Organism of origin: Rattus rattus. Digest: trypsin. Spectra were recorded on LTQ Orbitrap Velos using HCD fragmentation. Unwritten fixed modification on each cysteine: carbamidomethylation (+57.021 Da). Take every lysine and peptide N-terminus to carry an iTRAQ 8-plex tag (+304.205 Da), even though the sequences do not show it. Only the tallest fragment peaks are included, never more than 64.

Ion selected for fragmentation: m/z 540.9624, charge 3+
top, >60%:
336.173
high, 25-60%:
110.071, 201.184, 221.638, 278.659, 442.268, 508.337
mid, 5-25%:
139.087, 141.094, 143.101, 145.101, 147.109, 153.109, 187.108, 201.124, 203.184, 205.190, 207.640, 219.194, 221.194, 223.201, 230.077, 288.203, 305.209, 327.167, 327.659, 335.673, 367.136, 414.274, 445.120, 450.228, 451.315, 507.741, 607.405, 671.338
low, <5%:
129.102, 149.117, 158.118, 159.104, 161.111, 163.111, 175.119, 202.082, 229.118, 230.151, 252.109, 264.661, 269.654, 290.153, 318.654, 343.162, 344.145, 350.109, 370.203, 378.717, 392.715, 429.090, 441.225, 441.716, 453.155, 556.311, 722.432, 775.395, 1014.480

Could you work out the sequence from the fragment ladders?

The precursor's neutral mass is 1619.865 Da, given m/z 540.9624 and charge 3+.

y ladder, read from the C-terminal end, beginning with water plus a proton (19.018):
y1 451.315: +432.297 = K(+304.21)
y2 508.337: +57.022 = G
y3 607.405: +99.068 = V
y4 722.432: +115.027 = D
Between the last y ion and the whole peptide (MH+): 898.44 = residues left unassigned

For the b series, read from the N-terminus and start from a proton (1.007):
b1 442.268: +441.261 = H with the terminal +304.21
b2 556.311: +114.043 = N
b3 671.338: +115.027 = D
b? 1014.480: +343.142 = residues left unassigned
(MH+ - H2O) less the final b ion: 588.38 = maybe K(+304.21) + R; order not shown

Between the cleavages of b 671.338 and y 722.432, by the precursor mass: 228.11 = maybe D + L/I, or E + V, or M + P; order not shown

From these steps alone: HND{228.11}DVGK.

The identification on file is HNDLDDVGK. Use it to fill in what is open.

The gap of 228.11 is LD, calculated 228.111.
Total: 1619.873 Da calculated, 1619.865 Da from the precursor.

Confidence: very strong, 99%
Fragment assignments: {"b3++": 336.173, "b1++": 221.638, "Imm-H": 110.071, "y2": 508.337, "b2++": 278.659, "b1": 442.268, "b3-NH3++": 327.659, "a1": 414.274, "b3": 671.338, "int. ND": 230.077, "tag ion": 305.209, "b5++": 450.228, "b3-H2O++": 327.167, "y1": 451.315, "b6++": 507.741, "y3": 607.405, "int. DL-CO": 201.124, "b5-NH3++": 441.716, "b2": 556.311, "int. ND-CO": 202.082, "b2-H2O++": 269.654, "int. DLD": 344.145, "int. DL": 229.118, "int. NDL": 343.162, "b4++": 392.715, "b5-H2O++": 441.225, "y4": 722.432, "b6": 1014.480}